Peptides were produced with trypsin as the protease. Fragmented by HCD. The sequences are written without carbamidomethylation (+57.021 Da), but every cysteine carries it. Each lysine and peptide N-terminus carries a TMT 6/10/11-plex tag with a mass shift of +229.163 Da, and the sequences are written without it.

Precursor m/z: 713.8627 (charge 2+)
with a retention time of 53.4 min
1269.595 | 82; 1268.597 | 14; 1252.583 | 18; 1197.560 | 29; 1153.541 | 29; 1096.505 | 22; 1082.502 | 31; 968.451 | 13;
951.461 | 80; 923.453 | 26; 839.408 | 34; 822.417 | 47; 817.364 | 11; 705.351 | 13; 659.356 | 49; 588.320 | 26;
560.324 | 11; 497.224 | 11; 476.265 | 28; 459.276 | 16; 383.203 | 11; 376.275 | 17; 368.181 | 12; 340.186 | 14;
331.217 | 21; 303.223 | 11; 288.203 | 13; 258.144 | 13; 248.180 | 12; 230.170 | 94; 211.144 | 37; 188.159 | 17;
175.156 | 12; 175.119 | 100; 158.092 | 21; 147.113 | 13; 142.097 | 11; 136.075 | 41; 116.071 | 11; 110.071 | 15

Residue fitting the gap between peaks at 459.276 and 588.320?
The difference is 129.044, which corresponds to glutamate (E), residue mass 129.043.

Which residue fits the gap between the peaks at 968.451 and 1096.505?
The peaks are 128.054 apart, matching glutamine (Q) with residue mass 128.059.

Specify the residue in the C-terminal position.
R, that is, arginine.

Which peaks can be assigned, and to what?
175.119 [y1] | 476.265 [y4] | 839.408 [y7] | 968.451 [y8] | 1096.505 [y9] | 331.217 [b1] | 459.276 [b2] | 588.320 [b3] | 659.356 [b4] | 822.417 [b5] | 951.461 [b6] | 1082.502 [b7] | 1153.541 [b8] | 158.092 [y1-NH3] | 303.223 [a1] | 560.324 [a3] | 705.351 [precursor-NH3^2] | 136.075 [imm. Y] | 230.170 [intact tag]

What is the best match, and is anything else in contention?
TQEAYEMAVR 0.99